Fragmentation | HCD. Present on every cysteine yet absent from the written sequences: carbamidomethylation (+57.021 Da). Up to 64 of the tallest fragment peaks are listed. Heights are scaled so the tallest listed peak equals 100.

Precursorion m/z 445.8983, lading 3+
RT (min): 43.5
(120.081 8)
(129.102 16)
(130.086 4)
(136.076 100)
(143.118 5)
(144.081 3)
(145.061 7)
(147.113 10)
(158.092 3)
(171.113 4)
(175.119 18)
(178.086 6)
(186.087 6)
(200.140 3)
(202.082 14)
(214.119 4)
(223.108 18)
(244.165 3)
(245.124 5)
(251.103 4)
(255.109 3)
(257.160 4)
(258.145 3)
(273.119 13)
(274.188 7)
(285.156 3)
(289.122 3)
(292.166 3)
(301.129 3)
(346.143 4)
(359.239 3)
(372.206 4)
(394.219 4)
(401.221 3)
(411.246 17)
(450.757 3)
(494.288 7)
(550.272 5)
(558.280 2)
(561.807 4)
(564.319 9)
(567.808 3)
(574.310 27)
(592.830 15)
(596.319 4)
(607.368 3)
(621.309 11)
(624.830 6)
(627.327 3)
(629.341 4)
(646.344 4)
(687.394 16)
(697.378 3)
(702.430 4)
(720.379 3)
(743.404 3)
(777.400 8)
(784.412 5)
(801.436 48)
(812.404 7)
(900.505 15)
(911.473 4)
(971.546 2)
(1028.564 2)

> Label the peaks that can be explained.
175.119 (y1), 274.188 (y2), 411.246 (y3), 574.310 (y4), 687.394 (y5), 801.436 (y6), 401.221 (y6 2+), 900.505 (y7), 450.757 (y7 2+), 971.546 (y8), 1028.564 (y9), 251.103 (b2), 158.092 (y1-NH3), 257.160 (y2-NH3), 394.219 (y3-NH3), 784.412 (y6-NH3), 223.108 (a2), 143.118 (internal AV-CO), 145.061 (internal SG), 171.113 (internal AV), 186.087 (internal GGA), 202.082 (internal SGG), 214.119 (internal VN), 273.119 (internal SGGA), 285.156 (internal AVN), 301.129 (internal YH), 136.076 (Imm-Y)

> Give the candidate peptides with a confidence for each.
YSGGAVNLYHVR
Probability: 0.99
Close rivals: none

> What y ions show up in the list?
y1, y2, y3, y4, y5, y6, y7, y8 and y9.

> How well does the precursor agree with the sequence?
A theoretical m/z of 445.8983 puts the error at 0.0 ppm.